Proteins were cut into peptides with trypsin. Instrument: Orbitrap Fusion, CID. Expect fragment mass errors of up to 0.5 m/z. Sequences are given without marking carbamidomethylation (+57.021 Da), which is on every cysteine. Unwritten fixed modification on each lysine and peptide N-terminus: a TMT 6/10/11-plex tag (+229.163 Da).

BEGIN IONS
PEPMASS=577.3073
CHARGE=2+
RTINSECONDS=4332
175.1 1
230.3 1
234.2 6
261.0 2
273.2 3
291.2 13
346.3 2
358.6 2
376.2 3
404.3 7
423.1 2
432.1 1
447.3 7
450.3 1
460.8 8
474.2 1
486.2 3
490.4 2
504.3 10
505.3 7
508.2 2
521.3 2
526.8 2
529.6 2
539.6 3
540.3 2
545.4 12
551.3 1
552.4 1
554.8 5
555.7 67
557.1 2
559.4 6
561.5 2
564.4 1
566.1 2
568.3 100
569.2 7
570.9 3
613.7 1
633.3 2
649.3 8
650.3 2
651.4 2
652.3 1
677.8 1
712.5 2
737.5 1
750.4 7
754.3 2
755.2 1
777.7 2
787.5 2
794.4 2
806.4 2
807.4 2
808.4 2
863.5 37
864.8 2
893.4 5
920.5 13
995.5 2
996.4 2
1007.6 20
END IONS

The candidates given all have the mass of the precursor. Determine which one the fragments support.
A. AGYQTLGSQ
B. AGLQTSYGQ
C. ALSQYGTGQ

Answer: A
Count of matched b and y ions: 12 for A, 4 for B and 1 for C.

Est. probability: 99%
Peak annotations:
234.2  y2
291.2  y3
404.3  y4
504.3  b3-NH3
521.3  b3
568.3  precursor-H2O++
633.3  y6
649.3  b4
650.3  b4 iso1
750.4  b5
863.5  b6
920.5  b7
1007.6  b8